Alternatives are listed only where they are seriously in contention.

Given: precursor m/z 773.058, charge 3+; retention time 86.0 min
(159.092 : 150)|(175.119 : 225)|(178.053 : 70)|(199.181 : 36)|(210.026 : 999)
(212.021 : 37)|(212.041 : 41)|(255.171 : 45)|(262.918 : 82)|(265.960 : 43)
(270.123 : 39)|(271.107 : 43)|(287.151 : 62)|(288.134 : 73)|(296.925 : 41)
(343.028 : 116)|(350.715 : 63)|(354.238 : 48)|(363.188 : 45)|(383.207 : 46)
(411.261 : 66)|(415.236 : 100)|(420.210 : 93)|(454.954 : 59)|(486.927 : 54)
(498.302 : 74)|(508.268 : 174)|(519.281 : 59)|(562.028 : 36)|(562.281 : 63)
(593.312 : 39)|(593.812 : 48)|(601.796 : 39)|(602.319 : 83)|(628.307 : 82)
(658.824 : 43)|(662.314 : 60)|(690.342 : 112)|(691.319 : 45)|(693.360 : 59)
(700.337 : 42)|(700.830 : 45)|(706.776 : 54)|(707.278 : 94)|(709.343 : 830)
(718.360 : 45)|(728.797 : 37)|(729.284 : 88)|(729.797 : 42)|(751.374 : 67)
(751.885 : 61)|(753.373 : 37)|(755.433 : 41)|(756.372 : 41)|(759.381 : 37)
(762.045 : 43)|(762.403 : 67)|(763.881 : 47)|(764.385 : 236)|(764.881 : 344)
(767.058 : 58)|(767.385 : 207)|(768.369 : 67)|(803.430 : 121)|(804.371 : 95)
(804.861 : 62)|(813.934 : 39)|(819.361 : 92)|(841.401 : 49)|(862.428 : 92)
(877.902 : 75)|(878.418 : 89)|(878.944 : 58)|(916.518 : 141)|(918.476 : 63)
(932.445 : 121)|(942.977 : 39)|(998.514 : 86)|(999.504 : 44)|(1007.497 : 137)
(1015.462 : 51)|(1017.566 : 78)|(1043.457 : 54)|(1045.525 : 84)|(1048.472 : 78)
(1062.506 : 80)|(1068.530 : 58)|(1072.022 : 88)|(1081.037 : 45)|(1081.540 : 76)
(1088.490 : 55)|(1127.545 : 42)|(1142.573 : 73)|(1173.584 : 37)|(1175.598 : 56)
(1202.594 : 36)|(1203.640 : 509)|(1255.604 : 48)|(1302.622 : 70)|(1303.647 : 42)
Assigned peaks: {"y1": 175.119, "b2-NH3": 287.151, "y5++": 350.715, "y6++": 415.236, "y8++": 508.268, "y10-NH3++": 628.307, "y11++": 693.360, "precursor-H2O+++": 767.058, "precursor-NH3+++": 767.385, "y13++": 813.934, "b6": 819.361, "b7": 932.445, "y15++": 942.977, "y8-NH3": 998.514, "y16++": 1007.497, "b8": 1045.525, "b17++": 1072.022, "y9-NH3": 1127.545, "b9": 1173.584, "y10-NH3": 1255.604, "b10": 1302.622}
Peptide matches:
1) FREEEQLLQEGEEQQLRR: 0.99
Chemical formula: C97H157N31O35
Protein: Trichohyalin (TCHH, Q07283)
Residues: 1669-1686
Organism: Homo sapiens

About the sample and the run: The biological material was derived from Homo sapiens. Proteins precipitated with ammonium acetate in methanol, reduced with DTT, alkylated with iodoacetamide, trypsin digested; C18 nanoLC (160 min gradient), Orbitrap with HCD fragmentation, data-dependent MS/MS. Protein digestion was performed with trypsin. Instrument: Q Exactive HF.